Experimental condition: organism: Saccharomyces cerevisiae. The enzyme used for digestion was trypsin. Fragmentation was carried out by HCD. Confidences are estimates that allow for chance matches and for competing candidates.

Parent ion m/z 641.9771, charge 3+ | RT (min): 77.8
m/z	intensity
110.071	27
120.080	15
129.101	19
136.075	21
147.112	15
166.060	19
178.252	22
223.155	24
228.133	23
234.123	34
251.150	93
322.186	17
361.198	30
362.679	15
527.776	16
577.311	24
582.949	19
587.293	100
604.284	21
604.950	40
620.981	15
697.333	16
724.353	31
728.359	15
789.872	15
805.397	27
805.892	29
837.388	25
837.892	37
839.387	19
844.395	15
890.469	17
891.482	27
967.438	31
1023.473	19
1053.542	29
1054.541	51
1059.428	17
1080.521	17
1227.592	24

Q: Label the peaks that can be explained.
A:
- y4, 587.29
- b2, 251.15
- y13 2+ 13C, 837.89
- y5, 724.35
- y7, 967.44
- y2, 361.20
- imm H, 110.07
- y13 2+, 837.39
- a2, 223.16
- y9, 1227.59
- internal-LN, 228.13
- y14 3+, 604.28
- y8, 1080.52
- b3, 322.19
- b6, 697.33
- y5 2+, 362.68
- imm F, 120.08
- b7, 844.40
- y11 2+, 728.36

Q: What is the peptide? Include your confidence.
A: LHAM[Oxidation]EVFLNEHPEWR (confident, 99%)